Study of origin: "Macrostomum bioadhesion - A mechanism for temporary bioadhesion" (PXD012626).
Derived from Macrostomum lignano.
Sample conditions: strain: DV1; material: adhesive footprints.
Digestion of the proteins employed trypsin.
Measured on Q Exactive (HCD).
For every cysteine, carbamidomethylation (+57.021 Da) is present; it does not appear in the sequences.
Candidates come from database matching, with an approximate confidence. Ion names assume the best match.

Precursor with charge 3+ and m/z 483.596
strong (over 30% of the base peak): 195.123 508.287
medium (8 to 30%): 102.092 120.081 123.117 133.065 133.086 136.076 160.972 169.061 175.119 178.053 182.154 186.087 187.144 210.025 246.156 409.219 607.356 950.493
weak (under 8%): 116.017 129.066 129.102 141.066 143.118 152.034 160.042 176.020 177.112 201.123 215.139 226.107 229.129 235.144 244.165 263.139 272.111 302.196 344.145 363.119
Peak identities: 175.12 [y1], 246.16 [y2], 409.22 [y3], 508.29 [y4], 607.36 [y5], 950.49 [y8], 186.09 [b2], 229.13 [y2-NH3], 169.06 [b2-NH3], 344.15 [internal IDD], 136.08 [imm(Y)]
Proposed peptide: GQVTIDDLVVYAR
ID confidence: 0.99
Alternative assignments: n/a
Chemical formula: C64H105N17O21
Calculated monoisotopic mass: 1447.7671 Da
Protein: EF-hand domain-containing protein (A0A1I8GCD0)
Measured neutral mass: 1447.766 Da
Residues whose order the peaks leave open: G1-Q2, V3-I5, D6-L8